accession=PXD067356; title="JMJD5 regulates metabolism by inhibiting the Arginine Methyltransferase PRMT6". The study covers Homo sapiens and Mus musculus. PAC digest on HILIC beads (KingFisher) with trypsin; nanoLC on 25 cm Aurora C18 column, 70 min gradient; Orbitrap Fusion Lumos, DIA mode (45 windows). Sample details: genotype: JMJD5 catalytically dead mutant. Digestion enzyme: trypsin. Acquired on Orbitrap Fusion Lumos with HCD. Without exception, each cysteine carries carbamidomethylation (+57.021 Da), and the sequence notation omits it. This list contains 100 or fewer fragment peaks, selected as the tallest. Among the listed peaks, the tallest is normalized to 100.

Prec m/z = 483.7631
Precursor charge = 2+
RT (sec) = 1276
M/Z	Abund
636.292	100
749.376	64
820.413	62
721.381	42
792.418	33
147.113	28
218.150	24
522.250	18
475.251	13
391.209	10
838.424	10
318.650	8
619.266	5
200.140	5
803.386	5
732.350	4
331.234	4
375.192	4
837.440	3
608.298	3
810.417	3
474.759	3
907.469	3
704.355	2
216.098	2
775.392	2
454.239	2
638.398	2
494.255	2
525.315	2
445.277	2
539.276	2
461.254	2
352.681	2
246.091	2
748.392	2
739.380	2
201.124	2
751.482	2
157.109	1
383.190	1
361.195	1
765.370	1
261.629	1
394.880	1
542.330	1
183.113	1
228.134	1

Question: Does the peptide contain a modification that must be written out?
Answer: No reportable modification.

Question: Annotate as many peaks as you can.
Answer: 147.113 -> y1, 218.150 -> y2, 331.234 -> y3, 445.277 -> y4, 739.380 -> y6, 810.417 -> y7, 391.209 -> b3, 522.250 -> b4, 261.629 -> b4++, 636.292 -> b5, 318.650 -> b5++, 749.376 -> b6, 375.192 -> b6++, 820.413 -> b7, 200.140 -> y2-H2O, 201.124 -> y2-NH3, 619.266 -> b5-NH3, 732.350 -> b6-NH3, 803.386 -> b7-NH3, 494.255 -> a4, 608.298 -> a5, 721.381 -> a6, 792.418 -> a7, 474.759 -> prec-H2O++, 475.251 -> prec-NH3++, 228.134 -> int(NL), 246.091 -> int(MN)

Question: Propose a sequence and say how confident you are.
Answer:
1) RAYMNLAK, 0.99

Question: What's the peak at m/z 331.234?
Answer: m/z: 331.234 | Ion: y3 | Description: the last 3 residues (LAK), charge 1+

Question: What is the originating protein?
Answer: Mediator of RNA polymerase II transcription subunit 12 (MED12, Q93074, Homo sapiens), residues 1611 to 1618.

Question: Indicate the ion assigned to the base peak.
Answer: The ion observed at m/z 636.292 is b5. It represents the first 5 residues (RAYMN), charge 1+.